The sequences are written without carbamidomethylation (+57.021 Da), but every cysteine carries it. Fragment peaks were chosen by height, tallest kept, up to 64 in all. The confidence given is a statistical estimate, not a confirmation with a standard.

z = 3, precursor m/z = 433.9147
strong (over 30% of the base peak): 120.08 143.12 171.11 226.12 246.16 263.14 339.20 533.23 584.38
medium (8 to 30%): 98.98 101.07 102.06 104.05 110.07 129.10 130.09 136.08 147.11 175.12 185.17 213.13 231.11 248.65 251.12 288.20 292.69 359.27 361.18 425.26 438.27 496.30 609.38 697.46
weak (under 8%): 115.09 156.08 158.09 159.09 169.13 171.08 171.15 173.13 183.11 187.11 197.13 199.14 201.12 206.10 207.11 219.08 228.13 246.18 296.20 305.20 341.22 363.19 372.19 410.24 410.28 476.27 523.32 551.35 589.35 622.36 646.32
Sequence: LVQSLLIGDDAR, high
Backbone bonds with an ion: 6 of 11 | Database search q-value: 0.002
Fragment matches: 175.12 -> y1 +R | 246.16 -> y2 +A | 361.18 -> y3 +D | 533.23 -> y5 +GD | 646.32 -> y6 +I | 341.22 -> b3 +LVQ | 158.09 -> y1-NH3 | 410.24 -> b4-H2O | 523.32 -> b5-H2O | 185.17 -> a2 | 101.07 -> immonium Q

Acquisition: Proteins were cut into peptides with trypsin. Fragmentation technique: HCD.